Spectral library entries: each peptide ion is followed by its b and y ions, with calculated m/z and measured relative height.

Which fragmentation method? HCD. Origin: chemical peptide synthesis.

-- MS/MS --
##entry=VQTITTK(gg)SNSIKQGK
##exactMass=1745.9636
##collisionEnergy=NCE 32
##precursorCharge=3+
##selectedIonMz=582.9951
m/z (Th)  INTENSITY annotation
=============================
147.113   80        y_1
204.134   260       y_2
228.134   580       b_2
329.182   160       b_3
332.193   230       y_3
431.243   40        y_8^2
460.288   300       y_4
543.314   20        b_5
552.312   210       y_9^2
573.372   70        y_5
602.836   340       y_10^2
644.361   120       b_6
653.360   1000      y_11^2
660.404   140       y_6
709.902   290       y_12^2
760.426   850       y_13^2
774.447   140       y_7
824.455   80        y_14^2
861.479   400       y_8
1103.617  160       y_9
1204.664  100       y_10
1305.712  180       y_11

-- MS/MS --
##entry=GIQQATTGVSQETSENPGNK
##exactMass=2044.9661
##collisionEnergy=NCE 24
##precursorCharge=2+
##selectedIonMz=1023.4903
m/z (Th)  INTENSITY annotation
=============================
299.171   150       b_3
415.230   820       y_4
427.230   130       b_4
498.267   250       b_5
529.273   290       y_5
599.315   140       b_6
700.362   140       b_7
745.348   120       y_7
757.384   90        b_8
810.379   70        y_16^2
846.395   210       y_8
856.452   270       b_9
874.408   250       y_17^2
938.438   250       y_18^2
943.484   130       b_10
975.438   210       y_9
1103.496  120       y_10
1190.528  1000      y_11
1289.597  140       y_12
1346.618  650       y_13
1447.666  360       y_14
1548.714  560       y_15
1619.751  230       y_16
1631.751  210       b_16
1747.809  110       y_17

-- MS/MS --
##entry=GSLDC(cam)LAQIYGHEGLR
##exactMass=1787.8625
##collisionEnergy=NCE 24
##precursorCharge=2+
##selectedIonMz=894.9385
m/z (Th)  INTENSITY annotation
=============================
175.119   111       y_1
345.224   222       y_3
611.326   111       y_5
646.286   222       b_6
668.347   556       y_6
708.856   444       y_12^2
717.324   222       b_7
766.370   222       y_13^2
822.912   111       y_14^2
831.411   1000      y_7
845.382   222       b_8
944.495   556       y_8
958.466   222       b_9
1072.553  556       y_9
1143.591  778       y_10
1256.675  222       y_11

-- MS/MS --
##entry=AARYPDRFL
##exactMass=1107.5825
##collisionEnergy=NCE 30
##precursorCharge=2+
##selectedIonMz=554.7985
m/z (Th)  INTENSITY annotation
=============================
132.102   360       y_1
143.081   200       b_2
279.170   240       y_2
299.183   520       b_3
405.711   160       y_6^2
415.717   960       b_7^2
435.271   1000      y_3
462.246   160       b_4
483.761   120       y_7^2
489.251   120       b_8^2
647.351   760       y_5
674.326   1000      b_6
810.414   680       y_6

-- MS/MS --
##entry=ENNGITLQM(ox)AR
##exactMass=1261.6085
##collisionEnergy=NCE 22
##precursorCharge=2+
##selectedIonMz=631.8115
m/z (Th)  INTENSITY annotation
=============================
175.119   30        y_1
244.093   70        b_2
246.156   50        y_2
358.136   30        b_3
393.191   120       y_3
415.157   70        b_4
453.247   10        y_8^2
521.250   260       y_4
528.241   120       b_5
567.290   10        y_10^2
629.289   20        b_6
634.334   220       y_5
735.382   1000      y_6
742.373   10        b_7
848.466   100       y_7
905.487   130       y_8
1019.530  80        y_9

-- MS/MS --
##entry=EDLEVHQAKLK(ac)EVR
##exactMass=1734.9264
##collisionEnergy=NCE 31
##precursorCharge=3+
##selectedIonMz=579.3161
m/z (Th)  INTENSITY annotation
=============================
175.119   60        y_1
245.077   200       b_2
274.187   220       y_2
343.713   50        y_5^2
358.161   70        b_3
403.230   80        y_3
407.761   50        y_6^2
443.279   90        y_7^2
487.203   40        b_4
507.309   160       y_8^2
575.838   1000      y_9^2
625.372   500       y_10^2
686.420   280       y_5
689.894   490       y_11^2
746.436   350       y_12^2
803.949   180       y_13^2
814.515   120       y_6
851.389   10        b_7
885.552   230       y_7
922.427   20        b_8
1013.610  220       y_8
1150.669  40        y_9

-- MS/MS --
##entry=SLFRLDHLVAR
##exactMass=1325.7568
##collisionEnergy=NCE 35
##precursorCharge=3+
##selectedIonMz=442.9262
m/z (Th)  INTENSITY annotation
=============================
175.119   580       y_1
201.123   210       b_2
246.156   190       y_2
298.187   180       y_5^2
345.224   890       y_3
435.235   310       b_7^2
458.309   770       y_4
490.293   90        y_8^2
491.777   30        b_8^2
504.293   70        b_4
563.828   1000      y_9^2
595.367   170       y_5
617.377   30        b_5
620.370   140       y_10^2
710.394   60        y_6
732.404   610       b_6
823.478   30        y_7
869.463   210       b_7

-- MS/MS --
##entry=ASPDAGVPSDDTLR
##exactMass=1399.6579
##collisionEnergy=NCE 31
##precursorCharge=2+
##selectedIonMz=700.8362
m/z (Th)  INTENSITY annotation
=============================
159.076   10        b_2
371.156   30        b_4
389.251   40        y_3
402.198   20        y_7^2
442.193   20        b_5
499.215   40        b_6
504.278   40        y_4
598.283   60        b_7
621.802   150       y_12^2
706.337   20        y_6
803.389   1000      y_7
902.458   40        y_8
959.479   150       y_9
1030.516  70        y_10
1145.543  50        y_11
1242.596  20        y_12

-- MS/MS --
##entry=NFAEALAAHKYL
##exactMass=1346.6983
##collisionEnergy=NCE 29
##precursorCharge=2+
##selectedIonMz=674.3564
m/z (Th)  INTENSITY annotation
=============================
132.102   140       y_1
262.119   1000      b_2
295.165   240       y_2
333.156   650       b_3
408.242   140       y_7^2
423.260   250       y_3
443.761   30        y_8^2
462.198   200       b_4
527.277   60        b_10^2
533.235   160       b_5
543.801   180       y_10^2
560.319   260       y_4
608.809   160       b_11^2
617.335   190       y_11^2
631.356   230       y_5
702.393   350       y_6
717.357   50        b_7
815.477   250       y_7
886.515   340       y_8
925.453   40        b_9
1015.557  380       y_9
1053.548  120       b_10
1086.594  600       y_10

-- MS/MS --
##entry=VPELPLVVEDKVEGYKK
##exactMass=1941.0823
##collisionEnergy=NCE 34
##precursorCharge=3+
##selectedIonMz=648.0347
m/z (Th)  INTENSITY annotation
=============================
147.113   190       y_1
197.128   160       b_2
275.208   130       y_2
326.171   210       b_3
426.253   50        y_7^2
438.271   20        y_3
439.255   100       b_4
483.766   60        y_8^2
495.293   150       y_4
536.308   20        b_5
548.288   40        y_9^2
597.822   110       y_10^2
624.335   150       y_5
647.356   180       y_11^2
649.392   210       b_6
703.898   90        y_12^2
723.404   160       y_6
724.406   40        b_13^2
748.460   70        b_7
752.424   1000      y_13^2
752.917   740       b_14^2
808.967   310       y_14^2
851.499   120       y_7
873.488   150       y_15^2
922.014   80        y_16^2
966.525   120       y_8
1095.568  180       y_9
1194.636  230       y_10
1293.705  120       y_11
1406.789  40        y_12
1503.842  80        y_13
1504.826  50        b_14

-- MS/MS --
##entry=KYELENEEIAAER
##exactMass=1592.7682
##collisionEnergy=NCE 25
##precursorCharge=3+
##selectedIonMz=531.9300
m/z (Th)  INTENSITY annotation
=============================
175.119   40        y_1
223.622   50        y_4^2
280.164   80        y_5^2
292.166   30        b_2
304.162   60        y_2
375.199   320       y_3
389.193   20        b_6^2
421.208   70        b_3
446.236   1000      y_4
453.714   80        b_7^2
518.235   80        b_8^2
534.292   100       b_4
559.320   580       y_5
574.777   20        b_9^2
663.335   170       b_5
688.362   230       y_6
777.378   130       b_6
817.405   30        y_7
906.420   230       b_7
931.448   10        y_8
1035.463  430       b_8
1148.547  30        b_9